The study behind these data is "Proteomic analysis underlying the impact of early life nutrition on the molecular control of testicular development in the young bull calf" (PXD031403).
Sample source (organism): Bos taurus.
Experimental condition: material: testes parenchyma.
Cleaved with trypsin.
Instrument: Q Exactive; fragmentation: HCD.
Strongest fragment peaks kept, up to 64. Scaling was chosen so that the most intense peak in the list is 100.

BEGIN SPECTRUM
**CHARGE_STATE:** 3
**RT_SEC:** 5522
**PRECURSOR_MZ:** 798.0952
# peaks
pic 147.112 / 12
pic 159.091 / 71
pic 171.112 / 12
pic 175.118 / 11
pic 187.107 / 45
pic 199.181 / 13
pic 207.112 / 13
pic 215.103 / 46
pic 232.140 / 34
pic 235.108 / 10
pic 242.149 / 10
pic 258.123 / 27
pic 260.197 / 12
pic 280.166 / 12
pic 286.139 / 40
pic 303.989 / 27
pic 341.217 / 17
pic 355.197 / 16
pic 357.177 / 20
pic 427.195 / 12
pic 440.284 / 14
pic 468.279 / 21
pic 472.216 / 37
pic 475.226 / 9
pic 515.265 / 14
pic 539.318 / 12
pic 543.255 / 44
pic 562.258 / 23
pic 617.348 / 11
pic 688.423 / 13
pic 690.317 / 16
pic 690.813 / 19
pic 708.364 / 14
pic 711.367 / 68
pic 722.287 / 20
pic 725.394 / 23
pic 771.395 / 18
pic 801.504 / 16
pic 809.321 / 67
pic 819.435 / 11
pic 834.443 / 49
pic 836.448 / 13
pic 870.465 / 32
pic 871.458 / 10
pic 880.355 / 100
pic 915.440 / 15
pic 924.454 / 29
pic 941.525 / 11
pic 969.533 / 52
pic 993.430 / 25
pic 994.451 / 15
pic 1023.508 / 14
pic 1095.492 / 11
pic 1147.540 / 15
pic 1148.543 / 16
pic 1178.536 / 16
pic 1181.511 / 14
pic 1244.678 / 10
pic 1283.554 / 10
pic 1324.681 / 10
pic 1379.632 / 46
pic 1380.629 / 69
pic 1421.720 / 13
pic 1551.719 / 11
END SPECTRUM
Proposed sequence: LLQQQNPPQTGEQELESLVLK, probable
Modified residues: none | Theoretical neutral mass: 2391.2646 Da | Error: -0.3 ppm | Matched intensity: 10% | Backbone bonds with an ion: 6 of 20 | Organism: Bos taurus | Precursor neutral mass: 2391.264 Da
Fragment annotation:
  147.112 y1
  199.181 a2
  260.197 y2
  688.423 y6
  708.364 b6-NH3
  725.394 b6
  801.504 y7
  834.443 y15++
  1244.678 y11
Probable second peptide in the scan: DVAWAPSIGLPTSTIASC(cam)SQDGR (3+, m/z 797.05): y1 175.118, b2 215.103, y2 232.140, b3 286.139, b4 472.216, y4 475.226, b5 543.255, y5 562.258, y6 722.287, y7 809.321, y8 880.355